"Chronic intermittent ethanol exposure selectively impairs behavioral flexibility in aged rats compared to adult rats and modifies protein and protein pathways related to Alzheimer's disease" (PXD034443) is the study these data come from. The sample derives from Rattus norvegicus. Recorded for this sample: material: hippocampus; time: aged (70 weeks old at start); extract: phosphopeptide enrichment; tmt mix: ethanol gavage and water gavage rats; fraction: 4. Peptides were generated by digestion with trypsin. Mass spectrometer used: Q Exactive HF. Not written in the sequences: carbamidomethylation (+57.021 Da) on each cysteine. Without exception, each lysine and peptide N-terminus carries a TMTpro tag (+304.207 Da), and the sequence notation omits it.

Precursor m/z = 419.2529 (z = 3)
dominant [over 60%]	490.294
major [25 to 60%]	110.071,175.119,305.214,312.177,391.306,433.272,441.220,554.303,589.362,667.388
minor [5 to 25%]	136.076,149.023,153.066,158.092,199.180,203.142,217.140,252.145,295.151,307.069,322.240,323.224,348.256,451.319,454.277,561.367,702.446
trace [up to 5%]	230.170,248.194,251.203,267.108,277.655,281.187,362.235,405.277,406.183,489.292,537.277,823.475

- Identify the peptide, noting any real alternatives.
  QGVLLEHR (0.99)

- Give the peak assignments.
  110.071  H immonium
158.092  y1-NH3
175.119  y1
267.108  internal EH
277.655  y4^2+
295.151  y2-NH3
305.214  cleaved tag
312.177  y2
405.277  a1
433.272  b1
441.220  y3
490.294  b2
537.277  y4-NH3
554.303  y4
561.367  a3
589.362  b3
667.388  y5
702.446  b4
823.475  y7

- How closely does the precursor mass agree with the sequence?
  The computed m/z is 419.2529; the error is therefore 0.0 ppm.

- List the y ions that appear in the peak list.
  y1, y2, y3, y4, y5 and y7.

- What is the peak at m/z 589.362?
  The annotation at m/z 589.362 is b3, which stands for the first 3 residues (QGV), charge 1+.

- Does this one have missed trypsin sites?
  No site was missed.